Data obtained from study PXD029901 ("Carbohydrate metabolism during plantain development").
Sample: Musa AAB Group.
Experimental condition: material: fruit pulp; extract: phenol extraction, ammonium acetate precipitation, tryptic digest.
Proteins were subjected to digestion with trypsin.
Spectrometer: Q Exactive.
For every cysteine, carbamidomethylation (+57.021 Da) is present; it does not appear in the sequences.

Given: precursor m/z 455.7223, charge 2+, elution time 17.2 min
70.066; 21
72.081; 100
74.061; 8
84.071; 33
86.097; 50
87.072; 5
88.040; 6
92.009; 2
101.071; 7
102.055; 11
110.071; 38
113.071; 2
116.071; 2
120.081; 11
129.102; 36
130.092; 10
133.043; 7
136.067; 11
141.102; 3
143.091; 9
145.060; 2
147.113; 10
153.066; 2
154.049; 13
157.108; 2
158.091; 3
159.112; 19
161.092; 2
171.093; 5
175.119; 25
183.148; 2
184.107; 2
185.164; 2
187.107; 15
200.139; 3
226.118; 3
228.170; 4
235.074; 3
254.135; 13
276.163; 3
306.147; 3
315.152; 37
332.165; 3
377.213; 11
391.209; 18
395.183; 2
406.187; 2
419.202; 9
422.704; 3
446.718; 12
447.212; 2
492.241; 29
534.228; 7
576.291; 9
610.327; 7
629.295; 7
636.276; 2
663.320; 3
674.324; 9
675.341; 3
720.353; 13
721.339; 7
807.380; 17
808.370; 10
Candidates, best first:
- [-17.0265]-QGLHDTTR [0.99]
Calculated monoisotopic mass: 909.4304 Da
Mass error: -0.4 ppm
Share of listed intensity explained: 38%
Bond coverage: 5 of 7
Peak labels: T immonium = 74.061, L/I immonium = 86.097, D immonium = 88.040, Q immonium = 101.071, H immonium = 110.071, y1-H2O = 157.108, y1-NH3 = 158.091, y1 = 175.119, y2 = 276.163, y5-H2O 2+ = 306.147, y5 2+ = 315.152, y3 = 377.213, a4 = 391.209, b4 = 419.202, precursor-H2O 2+ = 446.718, precursor-NH3 2+ = 447.212, y4 = 492.241, b5 = 534.228, y5 = 629.295